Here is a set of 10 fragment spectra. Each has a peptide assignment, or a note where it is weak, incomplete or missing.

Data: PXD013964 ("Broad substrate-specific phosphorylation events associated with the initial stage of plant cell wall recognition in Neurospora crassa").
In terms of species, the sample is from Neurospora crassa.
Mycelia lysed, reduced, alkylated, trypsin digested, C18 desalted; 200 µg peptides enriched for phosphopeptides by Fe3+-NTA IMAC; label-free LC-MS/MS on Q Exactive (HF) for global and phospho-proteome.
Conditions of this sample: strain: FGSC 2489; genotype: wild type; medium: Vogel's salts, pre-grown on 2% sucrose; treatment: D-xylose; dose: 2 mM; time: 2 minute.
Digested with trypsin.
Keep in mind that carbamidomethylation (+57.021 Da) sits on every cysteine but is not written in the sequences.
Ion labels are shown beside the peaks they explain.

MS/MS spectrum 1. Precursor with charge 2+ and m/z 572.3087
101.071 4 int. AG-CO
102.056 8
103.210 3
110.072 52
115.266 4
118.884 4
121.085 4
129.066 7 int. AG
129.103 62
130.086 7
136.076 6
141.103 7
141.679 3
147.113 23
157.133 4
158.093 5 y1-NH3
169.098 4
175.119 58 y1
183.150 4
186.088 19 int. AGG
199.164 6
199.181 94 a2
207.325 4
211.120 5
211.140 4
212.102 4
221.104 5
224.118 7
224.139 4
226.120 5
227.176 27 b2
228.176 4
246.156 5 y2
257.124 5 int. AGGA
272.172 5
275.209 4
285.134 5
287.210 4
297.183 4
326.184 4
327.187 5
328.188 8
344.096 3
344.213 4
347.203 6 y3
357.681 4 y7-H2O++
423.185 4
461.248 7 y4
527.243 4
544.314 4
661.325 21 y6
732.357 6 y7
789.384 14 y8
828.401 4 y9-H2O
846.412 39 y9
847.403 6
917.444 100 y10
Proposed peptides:
- LIAGGAAQ(deam)NTAR | 0.90
- LIAGGAAQN(deam)TAR | 0.05
The site of the modification is ambiguous.
Monoisotopic mass: 1142.6044 Da
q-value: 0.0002
Protein match: adenosine kinase (NCU00414, Q7RYP8)

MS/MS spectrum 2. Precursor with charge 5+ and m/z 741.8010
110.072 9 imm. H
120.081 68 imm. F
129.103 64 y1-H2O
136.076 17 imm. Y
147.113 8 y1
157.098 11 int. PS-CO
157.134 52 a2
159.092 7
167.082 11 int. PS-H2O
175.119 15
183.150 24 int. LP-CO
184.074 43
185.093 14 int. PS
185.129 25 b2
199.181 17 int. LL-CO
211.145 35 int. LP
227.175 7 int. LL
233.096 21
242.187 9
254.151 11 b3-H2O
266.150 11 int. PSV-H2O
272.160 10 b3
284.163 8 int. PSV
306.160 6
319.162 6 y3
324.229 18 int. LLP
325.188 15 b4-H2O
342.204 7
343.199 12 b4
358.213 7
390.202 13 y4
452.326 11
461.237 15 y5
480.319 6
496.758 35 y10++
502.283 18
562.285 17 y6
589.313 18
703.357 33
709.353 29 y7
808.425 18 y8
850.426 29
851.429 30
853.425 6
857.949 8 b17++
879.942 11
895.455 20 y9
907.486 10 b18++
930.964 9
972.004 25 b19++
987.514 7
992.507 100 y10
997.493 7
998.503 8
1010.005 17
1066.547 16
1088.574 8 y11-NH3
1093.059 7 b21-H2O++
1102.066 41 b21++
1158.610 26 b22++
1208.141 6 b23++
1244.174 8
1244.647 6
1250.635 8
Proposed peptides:
- ALSAIQAIAQHSEVSAHVEPYLVALLPSVFTAAGDK via the M+1 peak | 0.99
Monoisotopic mass: 3702.9621 Da
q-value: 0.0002
Protein match: Elongation factor 3 (NCU07922, Q7S9Z6)

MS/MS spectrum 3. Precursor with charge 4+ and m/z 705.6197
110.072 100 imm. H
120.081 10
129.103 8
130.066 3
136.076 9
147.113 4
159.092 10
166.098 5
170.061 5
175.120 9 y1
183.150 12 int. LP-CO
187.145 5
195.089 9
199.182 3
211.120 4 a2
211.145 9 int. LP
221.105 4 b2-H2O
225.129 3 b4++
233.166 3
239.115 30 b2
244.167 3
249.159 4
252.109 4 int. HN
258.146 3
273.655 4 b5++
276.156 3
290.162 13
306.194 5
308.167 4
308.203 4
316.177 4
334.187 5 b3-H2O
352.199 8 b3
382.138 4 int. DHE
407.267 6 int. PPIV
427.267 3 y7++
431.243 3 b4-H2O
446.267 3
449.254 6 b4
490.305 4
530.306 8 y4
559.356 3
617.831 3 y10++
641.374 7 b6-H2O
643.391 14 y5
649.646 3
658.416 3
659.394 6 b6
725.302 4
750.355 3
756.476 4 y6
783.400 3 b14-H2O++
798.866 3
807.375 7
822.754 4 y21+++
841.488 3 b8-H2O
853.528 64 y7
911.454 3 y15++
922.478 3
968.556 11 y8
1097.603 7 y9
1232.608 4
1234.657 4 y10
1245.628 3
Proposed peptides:
- HTLPPIVTHNMLNDHEDPILNQIR via the M+2 peak | 0.98
Monoisotopic mass: 2816.4392 Da
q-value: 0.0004
Protein match: Glycogen [starch] synthase (gsy-1, O93869)

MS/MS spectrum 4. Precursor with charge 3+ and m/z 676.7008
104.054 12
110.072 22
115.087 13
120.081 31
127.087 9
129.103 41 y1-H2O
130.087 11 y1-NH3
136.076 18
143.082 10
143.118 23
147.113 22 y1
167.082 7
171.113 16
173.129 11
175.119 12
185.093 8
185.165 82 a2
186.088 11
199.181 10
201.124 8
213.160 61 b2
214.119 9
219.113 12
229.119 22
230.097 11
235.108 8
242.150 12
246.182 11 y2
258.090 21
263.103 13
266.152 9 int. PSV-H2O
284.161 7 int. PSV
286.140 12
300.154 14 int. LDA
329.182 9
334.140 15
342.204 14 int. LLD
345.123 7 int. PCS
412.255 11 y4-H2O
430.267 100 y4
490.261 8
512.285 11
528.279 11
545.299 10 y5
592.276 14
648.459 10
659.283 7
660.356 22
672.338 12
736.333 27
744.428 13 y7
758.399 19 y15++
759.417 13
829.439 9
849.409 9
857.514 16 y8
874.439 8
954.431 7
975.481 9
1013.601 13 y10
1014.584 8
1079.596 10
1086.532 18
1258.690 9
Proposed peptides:
- VLLDAPCSGTGVIAKDPSVK via the M+1 peak | 0.99
Monoisotopic mass: 2026.0769 Da
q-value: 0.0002
Protein match: Nucleolar protein 2 (NCU02511, Q7SHV1)

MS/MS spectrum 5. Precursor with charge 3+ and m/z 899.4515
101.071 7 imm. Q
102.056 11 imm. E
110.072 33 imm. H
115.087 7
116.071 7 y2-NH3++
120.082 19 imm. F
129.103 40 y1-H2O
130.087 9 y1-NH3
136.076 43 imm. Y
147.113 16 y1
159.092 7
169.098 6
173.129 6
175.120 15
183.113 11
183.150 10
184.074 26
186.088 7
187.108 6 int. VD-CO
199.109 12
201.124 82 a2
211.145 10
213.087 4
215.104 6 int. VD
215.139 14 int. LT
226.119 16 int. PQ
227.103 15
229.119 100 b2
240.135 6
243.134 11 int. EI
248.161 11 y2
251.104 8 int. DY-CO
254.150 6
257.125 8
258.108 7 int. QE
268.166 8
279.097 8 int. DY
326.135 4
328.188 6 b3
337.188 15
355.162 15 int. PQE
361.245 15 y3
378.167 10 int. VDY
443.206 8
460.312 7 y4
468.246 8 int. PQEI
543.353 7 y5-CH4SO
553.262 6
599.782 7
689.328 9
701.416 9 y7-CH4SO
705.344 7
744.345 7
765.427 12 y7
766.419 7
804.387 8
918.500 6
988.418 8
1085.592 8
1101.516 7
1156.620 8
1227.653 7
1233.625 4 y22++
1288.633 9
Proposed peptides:
- VEVDYLN(deam)GVHTFSPQEISAM(ox)VLTK via the M+2 peak | 0.80
- VEVDYLNGVHTFSPQEISAM(ox)VLTK via the M+3 peak | 0.05
A deamidated peptide is hard to tell from a heavier isotope of the unmodified one.
Protein match: non-chaperonin molecular chaperone ATPase (hsp70-2, Q7RW06)

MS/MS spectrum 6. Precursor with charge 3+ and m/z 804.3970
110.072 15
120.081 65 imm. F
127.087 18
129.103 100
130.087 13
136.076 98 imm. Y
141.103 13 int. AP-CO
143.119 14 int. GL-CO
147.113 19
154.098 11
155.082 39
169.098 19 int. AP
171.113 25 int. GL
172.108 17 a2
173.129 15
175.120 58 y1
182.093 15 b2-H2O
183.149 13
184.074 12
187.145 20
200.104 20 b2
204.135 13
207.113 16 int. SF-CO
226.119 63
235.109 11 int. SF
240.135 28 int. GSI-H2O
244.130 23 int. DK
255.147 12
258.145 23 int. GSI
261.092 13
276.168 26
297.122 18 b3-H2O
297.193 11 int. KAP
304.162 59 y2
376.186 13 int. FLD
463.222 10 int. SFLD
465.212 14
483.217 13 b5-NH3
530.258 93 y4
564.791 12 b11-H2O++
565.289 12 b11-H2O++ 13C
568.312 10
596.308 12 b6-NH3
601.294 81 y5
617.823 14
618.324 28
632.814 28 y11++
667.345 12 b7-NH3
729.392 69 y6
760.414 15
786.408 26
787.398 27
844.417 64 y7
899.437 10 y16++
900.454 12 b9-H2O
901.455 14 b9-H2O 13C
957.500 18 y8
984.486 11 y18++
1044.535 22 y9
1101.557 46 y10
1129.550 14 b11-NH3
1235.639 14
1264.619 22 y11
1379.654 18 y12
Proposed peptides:
- QADKGLASFLDYGSIDKAPEER via the M+1 peak | 0.99
Monoisotopic mass: 2409.1812 Da
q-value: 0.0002
Protein match: Elongation factor Tu (NCU03737, Q1K7X3)

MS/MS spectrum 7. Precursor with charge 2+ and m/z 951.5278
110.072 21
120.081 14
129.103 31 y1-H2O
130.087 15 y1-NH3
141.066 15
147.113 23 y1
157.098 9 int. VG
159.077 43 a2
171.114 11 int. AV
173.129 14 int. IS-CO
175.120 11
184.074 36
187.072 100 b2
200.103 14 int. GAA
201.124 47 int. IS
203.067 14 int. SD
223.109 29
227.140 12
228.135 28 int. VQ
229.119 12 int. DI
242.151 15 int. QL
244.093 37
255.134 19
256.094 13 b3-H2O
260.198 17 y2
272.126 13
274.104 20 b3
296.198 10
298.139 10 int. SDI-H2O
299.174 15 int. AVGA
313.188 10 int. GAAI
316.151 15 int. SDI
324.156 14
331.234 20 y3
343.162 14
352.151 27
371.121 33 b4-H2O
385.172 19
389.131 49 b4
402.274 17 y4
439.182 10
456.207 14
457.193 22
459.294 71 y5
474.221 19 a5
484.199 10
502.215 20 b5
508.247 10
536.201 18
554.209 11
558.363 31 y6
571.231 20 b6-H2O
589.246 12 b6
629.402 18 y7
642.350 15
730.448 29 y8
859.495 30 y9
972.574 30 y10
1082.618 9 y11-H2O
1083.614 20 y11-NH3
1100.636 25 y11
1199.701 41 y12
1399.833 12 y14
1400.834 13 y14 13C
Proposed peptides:
- GESDISIVQLETAVGAAIK via the M+1 peak | 0.90
Monoisotopic mass: 1900.0153 Da
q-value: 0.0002
Protein match: UTP--glucose-1-phosphate uridylyltransferase (NCU02797, Q7SEL5)

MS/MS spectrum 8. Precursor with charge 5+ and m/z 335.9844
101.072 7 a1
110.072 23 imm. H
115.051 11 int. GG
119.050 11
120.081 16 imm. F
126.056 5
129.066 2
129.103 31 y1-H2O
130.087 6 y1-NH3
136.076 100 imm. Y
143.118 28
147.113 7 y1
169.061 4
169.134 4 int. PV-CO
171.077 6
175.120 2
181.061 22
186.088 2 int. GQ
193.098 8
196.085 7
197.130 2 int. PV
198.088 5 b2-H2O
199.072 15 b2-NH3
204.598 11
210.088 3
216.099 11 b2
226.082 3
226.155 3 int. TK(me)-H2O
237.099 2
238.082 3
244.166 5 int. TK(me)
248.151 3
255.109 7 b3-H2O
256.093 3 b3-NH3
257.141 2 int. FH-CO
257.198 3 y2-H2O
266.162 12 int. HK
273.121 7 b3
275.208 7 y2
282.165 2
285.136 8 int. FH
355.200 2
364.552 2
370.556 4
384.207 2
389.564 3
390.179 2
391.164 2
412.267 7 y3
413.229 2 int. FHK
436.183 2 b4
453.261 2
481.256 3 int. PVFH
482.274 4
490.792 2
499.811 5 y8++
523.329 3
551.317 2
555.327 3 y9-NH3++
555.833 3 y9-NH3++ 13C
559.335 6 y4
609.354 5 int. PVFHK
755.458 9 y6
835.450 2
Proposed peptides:
- QSGYGGQTK(me)PVFHKK | 0.85
Monoisotopic mass: 1674.8842 Da
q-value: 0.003
Protein match: 60S ribosomal protein L44 (NCU00706, Q7RVK8)

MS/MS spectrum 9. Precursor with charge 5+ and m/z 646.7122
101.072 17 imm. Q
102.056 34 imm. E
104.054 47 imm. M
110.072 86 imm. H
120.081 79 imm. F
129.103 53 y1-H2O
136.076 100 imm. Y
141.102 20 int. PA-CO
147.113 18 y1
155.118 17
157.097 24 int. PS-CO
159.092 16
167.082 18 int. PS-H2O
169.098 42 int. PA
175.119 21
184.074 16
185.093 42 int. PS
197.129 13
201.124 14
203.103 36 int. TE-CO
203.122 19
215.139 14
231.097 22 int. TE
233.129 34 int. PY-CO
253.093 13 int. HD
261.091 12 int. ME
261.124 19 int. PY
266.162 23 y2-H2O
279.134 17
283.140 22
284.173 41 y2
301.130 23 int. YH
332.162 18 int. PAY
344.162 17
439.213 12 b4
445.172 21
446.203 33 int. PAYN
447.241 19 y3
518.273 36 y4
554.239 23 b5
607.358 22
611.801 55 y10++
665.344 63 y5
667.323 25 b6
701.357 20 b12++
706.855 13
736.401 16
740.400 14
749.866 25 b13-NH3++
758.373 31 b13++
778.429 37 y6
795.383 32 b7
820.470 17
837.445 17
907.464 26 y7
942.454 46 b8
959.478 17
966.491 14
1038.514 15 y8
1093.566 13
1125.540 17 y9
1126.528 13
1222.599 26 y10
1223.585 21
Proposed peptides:
- MGLHDLQFKPAYNPYTEPSMEIFAYHK via the M+2 peak | 0.95
Monoisotopic mass: 3226.5256 Da
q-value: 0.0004
Protein match: Phenylalanine--tRNA ligase alpha subunit (NCU05095, Q1K5N8)

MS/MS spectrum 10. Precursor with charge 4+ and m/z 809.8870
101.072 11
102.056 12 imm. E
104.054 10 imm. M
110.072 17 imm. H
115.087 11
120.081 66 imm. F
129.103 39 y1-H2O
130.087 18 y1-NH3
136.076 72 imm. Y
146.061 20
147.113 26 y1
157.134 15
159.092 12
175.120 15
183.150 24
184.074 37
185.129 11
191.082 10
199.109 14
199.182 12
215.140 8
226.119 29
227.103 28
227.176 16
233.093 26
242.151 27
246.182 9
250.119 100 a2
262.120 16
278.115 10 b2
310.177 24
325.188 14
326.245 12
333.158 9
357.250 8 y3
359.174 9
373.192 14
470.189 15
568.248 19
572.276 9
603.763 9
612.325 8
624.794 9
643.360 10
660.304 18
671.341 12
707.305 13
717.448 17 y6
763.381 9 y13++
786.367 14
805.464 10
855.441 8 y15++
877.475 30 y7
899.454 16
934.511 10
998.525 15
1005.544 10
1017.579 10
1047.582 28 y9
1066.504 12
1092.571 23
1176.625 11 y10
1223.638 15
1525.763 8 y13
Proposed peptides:
- NYPDDN(deam)HKPEMAIAISDFEGLCGFRPLK via the M+1 peak | 0.65
- NYPDDNHKPEMAIAISDFEGLCGFRPLK via the M+2 peak | 0.20
A deamidated peptide is hard to tell from a heavier isotope of the unmodified one.
Protein match: Mannose-6-phosphate isomerase (103E1.170, Q870Y1)